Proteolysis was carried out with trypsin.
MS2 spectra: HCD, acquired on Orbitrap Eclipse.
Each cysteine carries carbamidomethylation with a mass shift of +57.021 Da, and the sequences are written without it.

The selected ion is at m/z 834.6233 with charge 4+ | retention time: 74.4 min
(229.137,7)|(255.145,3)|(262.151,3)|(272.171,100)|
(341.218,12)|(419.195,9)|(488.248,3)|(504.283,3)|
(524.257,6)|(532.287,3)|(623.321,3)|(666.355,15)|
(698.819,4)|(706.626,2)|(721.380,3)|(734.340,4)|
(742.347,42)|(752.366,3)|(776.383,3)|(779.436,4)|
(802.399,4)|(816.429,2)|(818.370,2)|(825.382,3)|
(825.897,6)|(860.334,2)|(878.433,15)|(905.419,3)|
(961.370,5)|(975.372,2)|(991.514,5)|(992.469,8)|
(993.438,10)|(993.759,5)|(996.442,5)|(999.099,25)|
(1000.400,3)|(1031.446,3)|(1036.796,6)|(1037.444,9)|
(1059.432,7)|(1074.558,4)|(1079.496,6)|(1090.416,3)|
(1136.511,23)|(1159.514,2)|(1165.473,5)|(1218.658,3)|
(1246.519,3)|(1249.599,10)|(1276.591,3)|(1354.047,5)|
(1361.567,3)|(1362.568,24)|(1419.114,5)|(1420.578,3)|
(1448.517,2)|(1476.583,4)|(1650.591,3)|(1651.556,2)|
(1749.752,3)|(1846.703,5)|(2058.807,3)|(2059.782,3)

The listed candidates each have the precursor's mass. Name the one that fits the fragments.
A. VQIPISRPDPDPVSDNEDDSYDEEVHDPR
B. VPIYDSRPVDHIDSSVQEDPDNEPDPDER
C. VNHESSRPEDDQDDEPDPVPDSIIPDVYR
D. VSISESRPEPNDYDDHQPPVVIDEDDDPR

Option A.

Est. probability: 99%
Fragment annotation:
  272.171 y2
  999.099 y26(3+)
  666.355 int(PISRPD)
  341.218 b3
  1059.432 y18(2+)
  1036.796 y27(3+)
  1079.496 y28(3+)
  524.257 y4
  1165.473 y20(2+)
  961.370 y16(2+)
  996.442 y8
  1476.583 y12
  623.321 y5
  752.366 y6
  1361.567 y11
  1218.658 b11
  1246.519 y10
  255.145 y2-NH3
  706.626 y18(3+)
  860.334 y14(2+)
  1159.514 y9